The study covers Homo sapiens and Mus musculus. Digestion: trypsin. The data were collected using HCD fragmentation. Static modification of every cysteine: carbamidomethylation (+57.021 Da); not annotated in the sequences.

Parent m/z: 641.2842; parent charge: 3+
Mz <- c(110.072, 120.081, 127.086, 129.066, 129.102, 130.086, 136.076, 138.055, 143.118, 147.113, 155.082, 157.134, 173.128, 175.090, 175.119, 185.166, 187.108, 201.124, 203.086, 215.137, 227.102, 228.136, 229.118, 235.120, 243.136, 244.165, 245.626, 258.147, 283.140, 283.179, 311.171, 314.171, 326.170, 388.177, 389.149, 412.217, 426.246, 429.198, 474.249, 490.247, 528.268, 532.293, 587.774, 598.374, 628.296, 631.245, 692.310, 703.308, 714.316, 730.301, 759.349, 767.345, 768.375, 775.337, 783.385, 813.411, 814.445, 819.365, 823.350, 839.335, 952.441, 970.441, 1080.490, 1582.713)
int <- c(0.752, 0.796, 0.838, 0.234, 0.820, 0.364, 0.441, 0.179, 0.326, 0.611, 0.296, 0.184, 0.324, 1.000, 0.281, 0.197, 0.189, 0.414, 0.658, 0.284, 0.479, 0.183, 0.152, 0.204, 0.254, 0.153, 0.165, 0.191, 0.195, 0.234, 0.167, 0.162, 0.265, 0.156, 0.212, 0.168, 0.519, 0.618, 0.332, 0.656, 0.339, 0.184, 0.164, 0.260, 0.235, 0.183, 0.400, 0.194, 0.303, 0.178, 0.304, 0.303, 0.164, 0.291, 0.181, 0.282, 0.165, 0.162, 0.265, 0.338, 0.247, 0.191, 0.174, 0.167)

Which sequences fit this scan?
AMADPEVQQIM[Oxidation]SDPAM[Oxidation]R
Probability correct: 0.99

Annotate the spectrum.
175.119	y1 +R
490.247	y4 +PAM[Oxidation]
245.626	y4^2+
692.310	y6 +SD
839.335	y7 +M[Oxidation]
952.441	y8 +I
1080.490	y9 +Q
767.345	y13^2+
203.086	b2 +AM
389.149	b4 +AD
714.316	b7 +PEV
970.441	b9 +QQ
426.246	y4-64
1582.713	b15-18
175.090	a2
326.170	PEV internal

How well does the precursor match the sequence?
Calculation gives m/z 641.2866, hence an error of -3.7 ppm.

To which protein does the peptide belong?
Stress-induced-phosphoprotein 1 (STIP1, P31948, Homo sapiens), residues 489 to 505; it is shared, with other genes numbering 1.

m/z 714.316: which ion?
The ion observed at m/z 714.316 is b7. It represents the first 7 residues (AMADPEV), charge 1+.

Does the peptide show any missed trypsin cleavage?
The peptide contains none.